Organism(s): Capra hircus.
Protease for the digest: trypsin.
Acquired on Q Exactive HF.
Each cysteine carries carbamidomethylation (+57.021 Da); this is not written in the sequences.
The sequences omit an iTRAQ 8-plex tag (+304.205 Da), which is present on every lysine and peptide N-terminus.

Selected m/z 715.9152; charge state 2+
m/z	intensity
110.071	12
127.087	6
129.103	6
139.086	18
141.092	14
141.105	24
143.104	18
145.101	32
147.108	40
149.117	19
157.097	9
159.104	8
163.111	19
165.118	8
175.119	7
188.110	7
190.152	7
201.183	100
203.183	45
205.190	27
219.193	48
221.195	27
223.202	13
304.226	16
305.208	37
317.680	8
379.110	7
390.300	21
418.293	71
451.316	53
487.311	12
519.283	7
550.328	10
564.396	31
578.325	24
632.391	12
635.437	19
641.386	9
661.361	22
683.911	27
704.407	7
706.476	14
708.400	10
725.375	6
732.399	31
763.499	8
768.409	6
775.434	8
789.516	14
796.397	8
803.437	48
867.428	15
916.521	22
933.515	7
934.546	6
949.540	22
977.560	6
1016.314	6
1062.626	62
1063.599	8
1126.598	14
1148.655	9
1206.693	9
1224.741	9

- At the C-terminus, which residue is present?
  K, that is, lysine.

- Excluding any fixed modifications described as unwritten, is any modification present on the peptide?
  Yes. Reportable: oxidation on M3.

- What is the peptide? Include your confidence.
  - LCM(ox)AALK (99%)

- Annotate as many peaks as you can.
  int. CM(ox)A at 379.110; a1 at 390.300; b1 at 418.293; y1 at 451.316; a2 at 550.328; y2 at 564.396; b2 at 578.325; y3 at 635.437; b3-CH4SO at 661.361; y4 at 706.476; b3 at 725.375; b4-CH4SO at 732.399; b4 at 796.397; b5-CH4SO at 803.437; b5 at 867.428; b6-CH4SO at 916.521; y6-CH4SO at 949.540

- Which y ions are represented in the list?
  y1, y2, y3 and y4.

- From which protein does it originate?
  Vitamin D-binding protein (GC, Q3MHN5, Bos taurus), residues 121 to 127; number of other genes with the same peptide: 1.

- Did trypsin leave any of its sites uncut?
  No.